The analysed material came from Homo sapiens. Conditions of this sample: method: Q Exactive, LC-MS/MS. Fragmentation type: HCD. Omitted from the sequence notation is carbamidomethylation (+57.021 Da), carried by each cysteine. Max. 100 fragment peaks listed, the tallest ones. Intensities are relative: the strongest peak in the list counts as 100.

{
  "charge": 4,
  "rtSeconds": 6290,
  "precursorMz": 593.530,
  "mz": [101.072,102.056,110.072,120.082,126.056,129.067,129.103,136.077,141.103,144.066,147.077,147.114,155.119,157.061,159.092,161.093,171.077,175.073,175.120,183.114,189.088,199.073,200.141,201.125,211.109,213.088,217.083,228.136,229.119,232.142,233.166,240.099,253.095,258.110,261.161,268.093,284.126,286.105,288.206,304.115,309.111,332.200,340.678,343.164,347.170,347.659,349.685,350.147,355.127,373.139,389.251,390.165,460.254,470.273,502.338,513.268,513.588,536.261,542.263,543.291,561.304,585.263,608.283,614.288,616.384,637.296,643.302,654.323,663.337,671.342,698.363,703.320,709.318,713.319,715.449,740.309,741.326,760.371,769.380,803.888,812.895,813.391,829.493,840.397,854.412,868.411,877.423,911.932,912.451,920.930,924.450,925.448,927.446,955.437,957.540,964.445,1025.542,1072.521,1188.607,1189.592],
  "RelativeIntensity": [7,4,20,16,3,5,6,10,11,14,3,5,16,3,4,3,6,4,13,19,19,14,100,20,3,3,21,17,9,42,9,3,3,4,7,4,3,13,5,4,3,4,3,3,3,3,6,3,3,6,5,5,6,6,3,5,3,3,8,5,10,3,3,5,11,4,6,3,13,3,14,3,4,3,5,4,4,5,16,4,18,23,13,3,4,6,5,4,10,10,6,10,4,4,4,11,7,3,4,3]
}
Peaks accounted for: 102.056 -> imm. E | 110.072 -> imm. H | 136.077 -> imm. Y | 147.077 -> internal-SS-28 | 157.061 -> internal-SS-18 | 161.093 -> internal-TS-28 | 171.077 -> internal-TS-18 | 175.073 -> internal-SS | 175.120 -> y1 | 189.088 -> internal-TS | 199.073 -> internal-DT-18 | 200.141 -> a2 | 201.125 -> internal-ID-28 | 211.109 -> b2-17 | 213.088 -> internal-PD | 217.083 -> internal-DT | 228.136 -> b2 | 229.119 -> internal-ID | 232.142 -> y2 | 253.095 -> internal-DH | 286.105 -> internal-DTS-18 | 304.115 -> internal-DTS | 340.678 -> y6-18^2 | 343.164 -> b3 | 347.170 -> y3 | 349.685 -> y6^2 | 350.147 -> internal-PDH | 460.254 -> y4 | 542.263 -> y14^3 | 543.291 -> y5-18 | 561.304 -> y5 | 614.288 -> y16^3 | 643.302 -> y17^3 | 663.337 -> y11^2 | 698.363 -> y6 | 760.371 -> y13-18^2 | 769.380 -> y13^2 | 803.888 -> y14-18^2 | 812.895 -> y14^2 | 813.391 -> y7 | 868.411 -> y15-18^2 | 877.423 -> y15^2 | 911.932 -> y16-18^2 | 912.451 -> y8 | 920.930 -> y16^2 | 955.437 -> y17-18^2 | 964.445 -> y17^2 | 1025.542 -> y9 | 1188.607 -> y10
Matches: {"NIDTSSESPDHYLVDHTLDGR": "99%"}
Calculated monoisotopic mass: 2370.0724 Da
Bonds covered: 18 of 20
Protein: Fatty acid synthase (FASN, P49327)
Location: 863-883
Neutral mass: 2370.091 Da